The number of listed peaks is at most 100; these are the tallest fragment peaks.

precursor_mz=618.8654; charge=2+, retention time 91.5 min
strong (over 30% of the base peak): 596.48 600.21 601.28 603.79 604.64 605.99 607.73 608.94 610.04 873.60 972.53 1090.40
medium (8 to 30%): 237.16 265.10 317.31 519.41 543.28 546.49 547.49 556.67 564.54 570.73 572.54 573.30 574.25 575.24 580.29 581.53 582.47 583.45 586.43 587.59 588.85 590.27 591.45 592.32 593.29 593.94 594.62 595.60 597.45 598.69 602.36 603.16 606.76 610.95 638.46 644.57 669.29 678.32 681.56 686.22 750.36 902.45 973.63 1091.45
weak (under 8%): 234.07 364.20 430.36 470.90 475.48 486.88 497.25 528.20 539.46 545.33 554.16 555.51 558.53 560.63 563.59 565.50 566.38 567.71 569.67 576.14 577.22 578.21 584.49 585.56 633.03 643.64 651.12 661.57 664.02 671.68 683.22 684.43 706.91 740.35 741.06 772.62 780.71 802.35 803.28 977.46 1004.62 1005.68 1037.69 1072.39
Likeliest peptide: TYVTQTLLGLK
Certainty: 99%
Mods: none
Elemental formula: C57H97N13O17
Monoisotopic mass: 1235.7125 Da
Matched intensity: 16%
Cleavages seen: 8 of 10
Ion assignments: a2 (237.16), b2 (265.10), y3 (317.31), b3 (364.20), y4 (430.36), y5 (543.28), b5-H2O (575.24), y6 (644.57), y8 (873.60), b8-H2O (902.45), y9 (972.53), y9 iso1 (973.63), b9 (977.46), b10 (1090.40), b10 iso1 (1091.45)

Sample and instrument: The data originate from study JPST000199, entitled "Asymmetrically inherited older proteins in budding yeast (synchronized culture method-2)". The sample under study is from Saccharomyces cerevisiae. Sample conditions: run type: fraction series; material: daughter cells; time: one synchronized cell cycle from virgin G1 cells; fraction: 21. Digest: trypsin. Data were collected on LTQ Orbitrap. Fragments were measured at unit resolution, so match them within 0.5 m/z.